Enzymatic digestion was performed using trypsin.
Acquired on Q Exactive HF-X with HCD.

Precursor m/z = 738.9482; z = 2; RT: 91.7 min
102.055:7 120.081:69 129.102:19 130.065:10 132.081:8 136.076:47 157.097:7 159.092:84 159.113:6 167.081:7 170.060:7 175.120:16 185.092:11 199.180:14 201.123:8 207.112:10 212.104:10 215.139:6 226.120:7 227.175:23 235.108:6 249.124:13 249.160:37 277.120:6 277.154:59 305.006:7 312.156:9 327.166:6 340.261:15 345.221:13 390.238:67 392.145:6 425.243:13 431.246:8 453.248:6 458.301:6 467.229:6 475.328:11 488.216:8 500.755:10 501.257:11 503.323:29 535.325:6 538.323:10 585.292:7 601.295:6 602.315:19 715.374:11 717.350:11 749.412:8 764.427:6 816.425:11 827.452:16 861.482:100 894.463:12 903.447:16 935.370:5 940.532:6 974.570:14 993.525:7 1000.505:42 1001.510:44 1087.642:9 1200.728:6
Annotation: y4 at 535.325, y7 +GAT at 764.427, y8 +P at 861.482, y8^2 at 431.246, y9 +I at 974.570, y10 +L at 1087.642, y11 +I at 1200.728, b2 +YI at 277.154, b3 +I at 390.238, b4 +L at 503.323, y1-18 at 129.102, a2 at 249.160, a4 at 475.328, internal II-28 at 199.180, internal PGA at 226.120, internal II at 227.175, internal TF at 249.124, internal PGAT at 327.166, internal IIL at 340.261, F immonium at 120.081, Y immonium at 136.076
Suggested sequence: YIILIPGATFQLK (prob. 99%)
Molecular formula: C73H117N15O17
Matched intensity: 52%
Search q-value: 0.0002
Neutral mass: 1475.882 Da